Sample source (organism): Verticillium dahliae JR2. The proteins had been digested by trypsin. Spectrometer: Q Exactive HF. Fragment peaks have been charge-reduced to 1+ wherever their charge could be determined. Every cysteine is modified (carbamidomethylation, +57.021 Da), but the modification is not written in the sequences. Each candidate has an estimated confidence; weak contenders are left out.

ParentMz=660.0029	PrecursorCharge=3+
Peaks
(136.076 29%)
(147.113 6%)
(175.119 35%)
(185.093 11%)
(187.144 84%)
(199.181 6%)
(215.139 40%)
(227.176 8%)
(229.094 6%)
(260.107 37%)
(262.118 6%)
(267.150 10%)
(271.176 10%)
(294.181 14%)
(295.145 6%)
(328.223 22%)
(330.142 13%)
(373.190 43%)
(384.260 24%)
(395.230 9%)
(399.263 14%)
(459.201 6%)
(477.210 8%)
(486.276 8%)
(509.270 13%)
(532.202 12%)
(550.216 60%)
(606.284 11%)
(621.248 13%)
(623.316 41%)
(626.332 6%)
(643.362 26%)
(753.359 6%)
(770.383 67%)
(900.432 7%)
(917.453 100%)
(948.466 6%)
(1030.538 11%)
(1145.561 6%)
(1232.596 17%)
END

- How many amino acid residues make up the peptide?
  It has 17 residues.

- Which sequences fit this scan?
  TIIAPSYSDIFFNNTFK
Probability correct: 0.99

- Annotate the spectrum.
  - 136.08: Imm-Y
- 147.11: y1
- 185.09: internal-PS
- 187.14: a2
- 199.18: internal-II-CO
- 215.14: b2
- 227.18: internal-II
- 229.09: internal-NN
- 262.12: internal-FN
- 267.15: internal-FF-CO
- 294.18: y2
- 295.15: internal-FF
- 328.22: b3
- 330.14: internal-NNT
- 395.23: y3
- 399.26: b4
- 477.21: internal-FNNT
- 509.27: y4
- 550.22: internal-PSYSD
- 606.28: y5-NH3
- 623.32: y5
- 753.36: y6-NH3
- 770.38: y6
- 900.43: y7-NH3
- 917.45: y7
- 948.47: b9
- 1030.54: y8
- 1145.56: y9
- 1232.60: y10